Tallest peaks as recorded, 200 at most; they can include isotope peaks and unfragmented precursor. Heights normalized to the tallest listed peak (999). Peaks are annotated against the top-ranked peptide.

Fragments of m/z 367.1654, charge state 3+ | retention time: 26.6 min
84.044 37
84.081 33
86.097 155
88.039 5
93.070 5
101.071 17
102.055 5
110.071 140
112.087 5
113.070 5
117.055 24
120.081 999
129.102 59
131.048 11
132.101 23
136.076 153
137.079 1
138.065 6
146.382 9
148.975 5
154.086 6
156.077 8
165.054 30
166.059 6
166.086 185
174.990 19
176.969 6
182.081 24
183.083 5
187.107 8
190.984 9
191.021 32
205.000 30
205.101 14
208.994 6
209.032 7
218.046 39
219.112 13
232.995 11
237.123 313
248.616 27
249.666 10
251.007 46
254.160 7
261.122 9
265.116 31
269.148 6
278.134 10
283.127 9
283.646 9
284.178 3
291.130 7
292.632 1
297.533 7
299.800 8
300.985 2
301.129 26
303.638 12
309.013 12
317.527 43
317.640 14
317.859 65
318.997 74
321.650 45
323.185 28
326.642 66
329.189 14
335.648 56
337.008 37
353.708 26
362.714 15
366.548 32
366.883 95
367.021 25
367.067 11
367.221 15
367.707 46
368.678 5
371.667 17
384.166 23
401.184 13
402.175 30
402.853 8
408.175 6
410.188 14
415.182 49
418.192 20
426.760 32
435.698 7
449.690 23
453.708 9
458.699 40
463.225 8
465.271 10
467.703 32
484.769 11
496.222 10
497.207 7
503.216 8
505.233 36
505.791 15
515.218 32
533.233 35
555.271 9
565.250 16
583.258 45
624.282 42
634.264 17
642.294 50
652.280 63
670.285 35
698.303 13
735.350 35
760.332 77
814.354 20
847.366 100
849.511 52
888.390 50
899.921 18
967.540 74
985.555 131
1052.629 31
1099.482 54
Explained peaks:
- D immonium, 88.039
- H immonium, 110.071
- R-NH3 immonium, 112.087
- F immonium, 120.081
- Y immonium, 136.076
- Y immonium isotope, 137.079
- y1, 166.086
- a2, 237.123
- b2, 265.116
- internal-YH, 301.129
- b6-H2O 2+, 371.667
- b3-H2O, 384.166
- b3, 402.175
- b7-H2O 2+, 415.182
- y7 2+, 418.192
- b8-H2O 2+, 458.699
- b8 2+, 467.703
- internal-HSRD, 496.222
- y6, 698.303
- b6, 760.332
- b7, 847.366
- prec, 1099.482
Peptide: TYHSRDSSF, very high, 98%
Modified residues: none | Formula: C47H66N14O17 | Calculated monoisotopic mass: 1098.4730 Da | Precursor error: +1.2 ppm | Share of listed intensity explained: 48% | Cleavages seen: 5 of 8 | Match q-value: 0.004 | From protein: E3 ubiquitin-protein ligase MARCHF7 (MARCHF7, Q9H992) | Position in protein: 36-44 | Protein's organism: Homo sapiens | Neutral mass: 1098.474 Da | Order not fixed by the main ion series: T1-Y2, S4-D6

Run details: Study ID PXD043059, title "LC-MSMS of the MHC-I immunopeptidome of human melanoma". The specimen is from Homo sapiens. Sample details: extract: MHC class I immunoprecipitated peptides. Enzyme: none (no digestion step). Instrument used: orbitrap.